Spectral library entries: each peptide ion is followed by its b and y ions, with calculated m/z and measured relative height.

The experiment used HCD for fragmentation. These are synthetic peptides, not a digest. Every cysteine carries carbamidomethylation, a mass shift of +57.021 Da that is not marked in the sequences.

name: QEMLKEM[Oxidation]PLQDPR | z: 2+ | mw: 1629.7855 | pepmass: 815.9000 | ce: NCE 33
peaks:
175.119[5] = y1;
258.108[8] = b2;
272.172[100] = y2;
389.149[8] = b3;
502.233[2] = b4;
515.257[1] = y4;
621.829[1] = y10²⁺;
630.328[1] = b5;
687.349[1] = y11²⁺;
725.394[9] = y6;
759.371[2] = b6;
872.429[3] = y7;
906.406[2] = b7;
1001.472[5] = y8;
1116.543[1] = b9;
1129.567[3] = y9;
1242.651[1] = y10;
1244.601[1] = b10;
1359.628[4] = b11;
1373.692[1] = y11

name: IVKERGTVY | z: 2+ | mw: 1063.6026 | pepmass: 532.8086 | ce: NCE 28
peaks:
182.081[21] = y1;
213.160[32] = b2;
281.150[7] = y2;
392.737[4] = b7²⁺;
426.732[74] = y7²⁺;
442.272[30] = b8²⁺;
470.297[2] = b4;
476.267[36] = y8²⁺;
595.320[6] = y5;
626.398[1] = b5;
724.362[25] = y6;
784.468[8] = b7;
852.457[100] = y7;
883.536[11] = b8;
951.526[14] = y8

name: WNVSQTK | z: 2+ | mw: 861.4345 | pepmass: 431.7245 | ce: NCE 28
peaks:
147.113[16] = y1;
248.160[22] = y2;
301.130[26] = b2;
376.219[8] = y3;
463.251[74] = y4;
562.320[75] = y5;
676.362[100] = y6

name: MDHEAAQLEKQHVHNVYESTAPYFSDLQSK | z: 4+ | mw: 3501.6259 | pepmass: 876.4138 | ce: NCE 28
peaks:
147.113[3] = y1;
234.145[7] = y2;
247.075[2] = b2;
362.203[6] = y3;
384.134[13] = b3;
412.711[2] = y7²⁺;
475.287[16] = y4;
513.176[12] = b4;
542.769[54] = y9²⁺;
552.263[4] = b14³⁺;
578.288[7] = y10²⁺;
584.213[11] = b5;
590.278[19] = b15³⁺;
623.300[19] = b16³⁺;
641.298[2] = b11²⁺;
655.250[10] = b6;
662.646[2] = y17³⁺;
677.346[28] = y6;
677.655[12] = b17³⁺;
720.669[28] = b18³⁺;
749.680[11] = b19³⁺;
759.362[3] = b13²⁺;
783.309[12] = b7;
784.041[3] = y20³⁺;
807.041[6] = b21³⁺;
824.415[47] = y7;
827.891[5] = b14²⁺;
867.915[5] = y15²⁺;
884.913[9] = b15²⁺;
896.393[6] = b8;
934.447[20] = b16²⁺;
987.478[24] = y8;
1015.979[9] = b17²⁺;
1025.436[7] = b9;
1080.500[13] = b18²⁺;
1084.531[100] = y9;
1124.536[6] = y29³⁺;
1153.531[3] = b10;
1155.568[10] = y10;
1174.540[4] = b20²⁺;
1210.058[12] = b21²⁺;
1256.616[2] = y11;
1258.585[2] = b22²⁺;
1343.648[3] = y12;
1517.717[3] = b13

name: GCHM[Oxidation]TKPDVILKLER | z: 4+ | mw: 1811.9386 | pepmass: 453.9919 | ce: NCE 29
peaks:
175.119[21] = y1;
209.126[7] = y3²⁺;
218.059[15] = b2;
273.174[12] = y4²⁺;
304.162[18] = y2;
329.716[15] = y5²⁺;
355.118[10] = b3;
361.557[35] = y9³⁺;
366.152[9] = b6²⁺;
386.258[5] = y6²⁺;
404.255[4] = y10³⁺;
417.246[86] = y3;
435.792[26] = y7²⁺;
472.192[17] = b8²⁺;
486.950[10] = y12³⁺;
493.306[10] = y8²⁺;
502.154[8] = b4;
503.935[3] = b13³⁺;
521.726[58] = b9²⁺;
532.636[85] = y13³⁺;
541.832[100] = y9²⁺;
545.341[64] = y4;
578.268[31] = b10²⁺;
603.201[13] = b5;
605.880[4] = y10²⁺;
634.810[7] = b11²⁺;
658.425[40] = y5;
729.921[4] = y12²⁺;
771.509[7] = y6;
870.577[3] = y7;
985.604[2] = y8;
1042.444[2] = b9

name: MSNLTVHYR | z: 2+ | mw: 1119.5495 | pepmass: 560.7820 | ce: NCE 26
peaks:
175.119[9] = y1;
219.080[14] = b2;
333.123[32] = b3;
338.182[21] = y2;
394.724[5] = y6²⁺;
446.207[12] = b4;
451.746[28] = y7²⁺;
475.241[37] = y3;
495.262[47] = y8²⁺;
547.254[5] = b5;
574.310[38] = y4;
675.357[100] = y5;
783.382[3] = b7;
788.441[32] = y6;
902.484[32] = y7;
989.516[23] = y8

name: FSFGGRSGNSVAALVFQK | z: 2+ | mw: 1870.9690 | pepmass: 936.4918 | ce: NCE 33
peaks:
147.113[30] = y1;
235.108[11] = b2;
275.171[42] = y2;
422.240[100] = y3;
499.228[20] = b10²⁺;
521.308[33] = y4;
548.762[22] = b11²⁺;
584.281[65] = b12²⁺;
619.799[71] = b13²⁺;
634.392[16] = y5;
652.320[9] = b6;
676.341[19] = b14²⁺;
705.429[12] = y6;
725.875[4] = b15²⁺;
739.352[3] = b7;
745.907[3] = y15²⁺;
776.466[9] = y7;
819.442[4] = y16²⁺;
862.958[2] = y17²⁺;
910.417[7] = b9;
997.449[15] = b10;
1096.517[23] = b11;
1167.554[29] = b12;
1238.591[97] = b13;
1351.675[80] = b14;
1450.744[74] = b15;
1597.812[39] = b16;
1725.871[10] = b17

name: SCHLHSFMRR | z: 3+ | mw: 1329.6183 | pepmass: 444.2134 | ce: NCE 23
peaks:
175.119[7] = y1;
248.070[14] = b2;
348.684[7] = y5²⁺;
385.129[7] = b3;
417.214[18] = y6²⁺;
473.756[27] = y7²⁺;
498.213[5] = b4;
542.285[100] = y8²⁺;
578.761[3] = b9²⁺;
622.300[6] = y9²⁺

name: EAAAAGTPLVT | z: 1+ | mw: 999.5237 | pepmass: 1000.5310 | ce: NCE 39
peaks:
120.066[3] = y1;
201.087[64] = b2;
219.134[34] = y2;
272.124[100] = b3;
332.218[4] = y3;
343.161[52] = b4;
414.198[11] = b5;
429.271[30] = y4;
471.220[10] = b6;
530.318[1] = y5;
572.267[3] = b7

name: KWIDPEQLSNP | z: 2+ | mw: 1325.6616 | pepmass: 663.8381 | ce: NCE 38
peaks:
116.071[100] = y1;
230.114[7] = y2;
385.198[4] = b6²⁺;
428.266[9] = b3;
543.293[28] = b4;
640.345[4] = b5;
769.388[13] = b6;
897.446[15] = b7;
1097.563[5] = b9

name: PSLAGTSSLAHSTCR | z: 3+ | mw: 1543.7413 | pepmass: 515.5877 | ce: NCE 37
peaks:
175.119[55] = y1;
185.092[67] = b2;
298.176[23] = b3;
330.648[29] = y5²⁺;
335.150[8] = y2;
366.166[6] = y6²⁺;
436.197[23] = y3;
466.224[15] = y8²⁺;
509.740[17] = y9²⁺;
523.229[88] = y4;
588.775[27] = y11²⁺;
624.294[30] = y12²⁺;
660.288[100] = y5;
731.325[95] = y6;
844.409[32] = y7;
931.441[42] = y8;
1018.473[48] = y9;
1119.521[10] = y10;
1176.543[25] = y11;
1247.580[22] = y12